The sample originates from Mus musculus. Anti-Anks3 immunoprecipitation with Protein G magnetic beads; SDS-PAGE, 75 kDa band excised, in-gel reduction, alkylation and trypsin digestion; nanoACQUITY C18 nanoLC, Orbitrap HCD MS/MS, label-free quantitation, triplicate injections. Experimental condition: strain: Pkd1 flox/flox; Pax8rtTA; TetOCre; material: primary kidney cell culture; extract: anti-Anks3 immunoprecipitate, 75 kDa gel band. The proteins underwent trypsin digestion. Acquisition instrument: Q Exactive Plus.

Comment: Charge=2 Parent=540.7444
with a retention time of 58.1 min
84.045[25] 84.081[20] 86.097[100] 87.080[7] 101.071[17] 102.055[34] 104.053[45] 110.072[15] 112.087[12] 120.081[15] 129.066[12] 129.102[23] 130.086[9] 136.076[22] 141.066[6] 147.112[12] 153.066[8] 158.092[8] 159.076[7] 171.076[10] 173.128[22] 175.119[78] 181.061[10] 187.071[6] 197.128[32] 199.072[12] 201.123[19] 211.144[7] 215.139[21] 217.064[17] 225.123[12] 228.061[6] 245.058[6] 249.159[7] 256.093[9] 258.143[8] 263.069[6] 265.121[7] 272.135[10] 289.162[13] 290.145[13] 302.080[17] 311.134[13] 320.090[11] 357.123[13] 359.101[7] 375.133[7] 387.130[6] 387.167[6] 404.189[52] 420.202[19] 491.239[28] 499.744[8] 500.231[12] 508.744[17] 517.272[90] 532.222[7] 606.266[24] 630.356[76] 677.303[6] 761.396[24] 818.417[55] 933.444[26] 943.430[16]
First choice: M(+15.99)N(+0.98)GMLLNDR
P(correct): 0.99
PTMs: oxidation on M1 and deamidation on N2; Molecular formula: C42H73N13O16S2; Calculated mass: 1079.4740 Da; Precursor mass error: +0.3 ppm; Explained intensity: 54%; Bonds covered: 8 of 8; Residues the ladder does not order: none
Explained peaks: y1 = 175.119, y2 = 290.145, y3 = 404.189, y4 = 517.272, y5 = 630.356, y6 = 761.396, y7 = 818.417, y8 = 933.444, b2 = 263.069, b3 = 320.090, b6 = 677.303, y1-NH3 = 158.092, y2-H2O = 272.135, b2-CH4SO = 199.072, b2-H2O = 245.058, b3-CH4SO = 256.093, b3-H2O = 302.080, b4-CH4SO = 387.130, p-CH4SO^2+ = 508.744, Imm-L/I = 86.097, Imm-M = 104.053, Imm-R-NH3 = 112.087